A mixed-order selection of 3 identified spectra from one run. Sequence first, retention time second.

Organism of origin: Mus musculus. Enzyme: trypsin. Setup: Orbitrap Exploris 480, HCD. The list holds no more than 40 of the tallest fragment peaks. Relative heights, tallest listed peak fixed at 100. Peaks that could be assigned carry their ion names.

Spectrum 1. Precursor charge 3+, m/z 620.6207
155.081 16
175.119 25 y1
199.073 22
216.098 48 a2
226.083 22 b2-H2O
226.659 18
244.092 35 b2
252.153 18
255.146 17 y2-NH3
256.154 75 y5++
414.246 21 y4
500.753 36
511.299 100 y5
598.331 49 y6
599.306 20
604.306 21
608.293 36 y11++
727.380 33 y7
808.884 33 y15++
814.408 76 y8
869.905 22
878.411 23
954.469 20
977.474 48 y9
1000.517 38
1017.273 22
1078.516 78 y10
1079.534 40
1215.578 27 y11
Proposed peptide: NESNSLHTYSESPAAPR
Match confidence: 0.99
Retention time: 45.5 min

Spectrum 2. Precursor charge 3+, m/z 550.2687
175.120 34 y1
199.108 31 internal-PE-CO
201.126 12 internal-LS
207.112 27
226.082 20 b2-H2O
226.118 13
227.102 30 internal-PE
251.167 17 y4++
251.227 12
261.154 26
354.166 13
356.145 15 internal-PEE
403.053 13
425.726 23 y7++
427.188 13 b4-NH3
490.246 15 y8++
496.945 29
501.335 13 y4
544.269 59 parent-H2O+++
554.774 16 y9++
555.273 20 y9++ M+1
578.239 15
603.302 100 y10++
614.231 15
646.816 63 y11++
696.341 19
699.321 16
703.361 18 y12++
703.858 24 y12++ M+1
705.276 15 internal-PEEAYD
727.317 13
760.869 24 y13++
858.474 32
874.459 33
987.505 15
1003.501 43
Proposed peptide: QDLSPEEAYDLGRR
Match confidence: 0.99
Retention time: 69.2 min

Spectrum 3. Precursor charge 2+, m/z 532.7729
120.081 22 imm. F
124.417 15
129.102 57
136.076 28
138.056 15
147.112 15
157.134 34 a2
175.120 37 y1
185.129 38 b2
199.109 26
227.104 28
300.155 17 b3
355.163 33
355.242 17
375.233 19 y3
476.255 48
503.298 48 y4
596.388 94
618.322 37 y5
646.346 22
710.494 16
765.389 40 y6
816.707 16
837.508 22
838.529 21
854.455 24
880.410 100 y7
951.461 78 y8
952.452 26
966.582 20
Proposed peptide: LADFDQSIR
Match confidence: 0.99
Retention time: 63.9 min